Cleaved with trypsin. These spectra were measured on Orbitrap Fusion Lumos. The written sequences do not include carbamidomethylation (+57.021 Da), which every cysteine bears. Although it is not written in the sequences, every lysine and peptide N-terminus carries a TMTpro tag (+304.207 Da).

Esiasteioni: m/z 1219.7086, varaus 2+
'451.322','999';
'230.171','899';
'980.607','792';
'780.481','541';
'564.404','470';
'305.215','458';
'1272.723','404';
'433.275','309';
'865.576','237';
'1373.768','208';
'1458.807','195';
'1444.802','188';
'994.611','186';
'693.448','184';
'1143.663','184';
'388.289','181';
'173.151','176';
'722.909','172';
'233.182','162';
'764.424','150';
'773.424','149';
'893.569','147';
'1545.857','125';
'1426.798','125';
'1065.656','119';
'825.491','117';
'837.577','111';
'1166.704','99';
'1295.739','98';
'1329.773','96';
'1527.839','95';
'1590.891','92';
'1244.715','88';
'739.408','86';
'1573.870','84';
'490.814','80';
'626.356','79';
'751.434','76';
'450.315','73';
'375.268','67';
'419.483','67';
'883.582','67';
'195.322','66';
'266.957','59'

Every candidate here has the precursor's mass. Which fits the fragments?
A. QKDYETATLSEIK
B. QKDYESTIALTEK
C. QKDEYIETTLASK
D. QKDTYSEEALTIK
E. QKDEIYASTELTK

Choice A, QKDYETATLSEIK. Ion types: b and y; matched: 20 for A, 10 for B, 8 for C, 7 for D and 6 for E.

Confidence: 99%
Annotated peaks: 451.322 [y1], 980.607 [b3], 780.481 [y4], 564.404 [y2], 305.215 [tag ion], 1272.723 [b5], 433.275 [b1], 865.576 [b2], 1373.768 [b6], 1458.807 [y10], 1444.802 [b7], 994.611 [y6], 693.448 [y3], 1143.663 [b4], 722.909 [b7++], 764.424 [b8-H2O++], 773.424 [b8++], 893.569 [y5], 1545.857 [b8], 1426.798 [b7-H2O], 1065.656 [y7], 837.577 [a2], 1166.704 [y8], 1295.739 [y9], 1527.839 [b8-H2O], 1244.715 [a5]